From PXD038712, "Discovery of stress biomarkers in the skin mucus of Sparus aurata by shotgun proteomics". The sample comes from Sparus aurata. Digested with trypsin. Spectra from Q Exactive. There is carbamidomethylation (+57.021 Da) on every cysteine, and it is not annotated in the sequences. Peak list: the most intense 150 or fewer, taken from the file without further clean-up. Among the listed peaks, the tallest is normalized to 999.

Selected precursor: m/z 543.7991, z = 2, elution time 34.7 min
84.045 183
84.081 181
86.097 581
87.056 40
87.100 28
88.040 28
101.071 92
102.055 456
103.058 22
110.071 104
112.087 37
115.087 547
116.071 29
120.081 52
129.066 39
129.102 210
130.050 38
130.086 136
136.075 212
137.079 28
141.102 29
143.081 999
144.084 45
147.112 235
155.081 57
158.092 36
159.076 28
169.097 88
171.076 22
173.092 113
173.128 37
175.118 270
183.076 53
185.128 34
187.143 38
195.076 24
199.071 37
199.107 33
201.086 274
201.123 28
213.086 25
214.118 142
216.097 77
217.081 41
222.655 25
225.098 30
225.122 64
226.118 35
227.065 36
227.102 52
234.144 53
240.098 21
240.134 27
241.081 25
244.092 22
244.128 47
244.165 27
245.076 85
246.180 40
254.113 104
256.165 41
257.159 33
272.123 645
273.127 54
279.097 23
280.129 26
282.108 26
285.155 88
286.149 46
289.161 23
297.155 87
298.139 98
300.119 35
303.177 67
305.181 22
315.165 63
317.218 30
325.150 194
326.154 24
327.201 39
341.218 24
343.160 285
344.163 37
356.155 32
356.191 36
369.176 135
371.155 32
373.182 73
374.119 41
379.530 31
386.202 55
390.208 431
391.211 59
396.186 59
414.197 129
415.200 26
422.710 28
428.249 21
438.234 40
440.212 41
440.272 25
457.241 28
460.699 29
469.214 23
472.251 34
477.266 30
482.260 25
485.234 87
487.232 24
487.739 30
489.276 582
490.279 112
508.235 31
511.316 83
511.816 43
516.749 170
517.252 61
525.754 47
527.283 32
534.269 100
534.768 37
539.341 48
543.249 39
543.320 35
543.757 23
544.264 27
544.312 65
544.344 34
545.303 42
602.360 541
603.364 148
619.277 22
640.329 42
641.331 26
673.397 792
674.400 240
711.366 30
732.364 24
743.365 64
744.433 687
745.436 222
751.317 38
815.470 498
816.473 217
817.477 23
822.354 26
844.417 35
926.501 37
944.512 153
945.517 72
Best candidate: AAEAAALVSQR (99%)
PTMs: none
Calculated monoisotopic mass: 1085.5829 Da
Precursor error: +0.7 ppm
Intensity explained: 70%
Backbone bonds with an ion: 9 of 10
From protein: Drebrin (si:dkey-40c11.2, A0A671Y814)
Location: 276-286
Organism: Sparus aurata
Neutral mass: 1085.584 Da
Residues whose order the peaks leave open: none
Assignments:
* 175.118 = y1
* 303.177 = y2
* 390.208 = y3
* 489.276 = y4
* 602.360 = y5
* 673.397 = y6
* 744.433 = y7
* 815.470 = y8
* 944.512 = y9
* 143.081 = b2
* 272.123 = b3
* 343.160 = b4
* 414.197 = b5
* 485.234 = b6
* 158.092 = y1-17
* 286.149 = y2-17
* 373.182 = y3-17
* 472.251 = y4-17
* 926.501 = y9-18
* 254.113 = b3-18
* 325.150 = b4-18
* 396.186 = b5-18
* 115.087 = a2
* 244.128 = a3
* 315.165 = a4
* 386.202 = a5
* 457.241 = a6
* 173.092 = internal AE-28
* 183.076 = internal AE-18
* 185.128 = internal AL
* 201.086 = internal AE
* 214.118 = internal AAA
* 216.097 = internal SQ
* 256.165 = internal AAL
* 327.201 = internal AAAL
* 428.249 = internal LVSQ
* 84.045 = imm. E-18
* 86.097 = imm. L/I
* 101.071 = imm. Q
* 102.055 = imm. E
* 112.087 = imm. R-17
* 87.100 = imm. L/I+i
* 103.058 = imm. E+i
* 144.084 = b2+i
* 273.127 = b3+i
* 326.154 = b4-18+i
* 344.163 = b4+i
* 391.211 = y3+i
* 415.200 = b5+i
* 490.279 = y4+i
* 603.364 = y5+i
* 674.400 = y6+i
* 745.436 = y7+i
* 816.473 = y8+i
* 817.477 = y8+2i
* 945.517 = y9+i